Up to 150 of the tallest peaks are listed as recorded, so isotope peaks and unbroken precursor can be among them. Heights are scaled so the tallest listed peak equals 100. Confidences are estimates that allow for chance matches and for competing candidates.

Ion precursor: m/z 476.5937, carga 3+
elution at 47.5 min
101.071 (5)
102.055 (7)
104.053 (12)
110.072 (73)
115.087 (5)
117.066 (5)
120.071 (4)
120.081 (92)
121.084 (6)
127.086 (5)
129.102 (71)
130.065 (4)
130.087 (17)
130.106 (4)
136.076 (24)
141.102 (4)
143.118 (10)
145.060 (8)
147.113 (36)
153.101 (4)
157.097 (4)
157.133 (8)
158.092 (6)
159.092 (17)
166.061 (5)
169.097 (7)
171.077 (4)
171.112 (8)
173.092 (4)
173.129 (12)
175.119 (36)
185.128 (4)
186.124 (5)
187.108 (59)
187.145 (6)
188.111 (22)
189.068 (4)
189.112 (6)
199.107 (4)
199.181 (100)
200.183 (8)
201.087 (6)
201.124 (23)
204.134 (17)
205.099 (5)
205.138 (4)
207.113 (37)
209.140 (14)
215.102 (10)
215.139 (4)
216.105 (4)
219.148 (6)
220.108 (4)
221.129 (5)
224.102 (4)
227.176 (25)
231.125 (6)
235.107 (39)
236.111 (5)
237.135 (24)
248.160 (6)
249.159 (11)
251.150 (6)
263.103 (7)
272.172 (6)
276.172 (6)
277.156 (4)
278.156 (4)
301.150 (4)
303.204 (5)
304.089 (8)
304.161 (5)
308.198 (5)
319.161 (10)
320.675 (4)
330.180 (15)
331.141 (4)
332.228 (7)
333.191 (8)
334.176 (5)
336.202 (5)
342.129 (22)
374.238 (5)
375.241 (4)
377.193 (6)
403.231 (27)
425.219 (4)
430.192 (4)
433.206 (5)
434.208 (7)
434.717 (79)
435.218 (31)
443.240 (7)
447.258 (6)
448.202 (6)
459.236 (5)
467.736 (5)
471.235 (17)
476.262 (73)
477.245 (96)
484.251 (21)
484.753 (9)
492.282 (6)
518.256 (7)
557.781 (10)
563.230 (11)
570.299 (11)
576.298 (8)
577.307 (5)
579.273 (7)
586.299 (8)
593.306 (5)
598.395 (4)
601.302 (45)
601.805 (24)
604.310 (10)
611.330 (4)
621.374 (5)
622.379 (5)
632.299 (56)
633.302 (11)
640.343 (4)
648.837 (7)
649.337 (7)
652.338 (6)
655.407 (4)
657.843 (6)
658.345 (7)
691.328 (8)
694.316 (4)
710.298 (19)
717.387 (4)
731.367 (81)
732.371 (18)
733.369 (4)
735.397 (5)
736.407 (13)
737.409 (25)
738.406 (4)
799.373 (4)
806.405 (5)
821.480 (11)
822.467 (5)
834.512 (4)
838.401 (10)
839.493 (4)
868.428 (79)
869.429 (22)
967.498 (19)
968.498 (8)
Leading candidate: LLSFVHVNDVER (confidence 0.99)
Formula: C64H102N18O19
Theoretical neutral mass: 1426.7569 Da
Error: +1.7 ppm
Bond coverage: 11 of 11
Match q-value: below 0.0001
Neutral mass: 1426.759 Da
Residues the ladder does not order: none
Ions assigned: 175.119 is y1 | 304.161 is y2 | 403.231 is y3 | 518.256 is y4 | 632.299 is y5 | 731.367 is y6 | 868.428 is y7 | 434.717 is y7++ | 967.498 is y8 | 484.251 is y8++ | 557.781 is y9++ | 601.302 is y10++ | 657.843 is y11++ | 227.176 is b2 | 158.092 is y1-NH3 | 648.837 is y11-H2O++ | 649.337 is y11-NH3++ | 199.181 is a2 | 173.129 is internal-LS-CO | 187.108 is internal-DV-CO | 201.124 is internal-LS | 207.113 is internal-SF-CO | 209.140 is internal-VH-CO | 215.102 is internal-DV | 235.107 is internal-SF | 237.135 is internal-VH | 334.176 is internal-SFV | 336.202 is internal-VHV | 447.258 is internal-LSFV | 471.235 is internal-SFVH | 102.055 is immonium E | 110.072 is immonium H | 120.081 is immonium F | 121.084 is immonium F iso1 | 200.183 is a2 iso1 | 236.111 is internal-SF iso1 | 435.218 is y7++ iso1 | 484.753 is y8++ iso1 | 601.805 is y10++ iso1 | 633.302 is y5 iso1 | 658.345 is y11++ iso1 | 732.371 is y6 iso1 | 733.369 is y6 iso2 | 869.429 is y7 iso1 | 968.498 is y8 iso1

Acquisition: Sample origin: Maribacter sp. MAR_2009_72. Digestion: trypsin. Note that the data were acquired on Q Exactive HF with HCD fragmentation.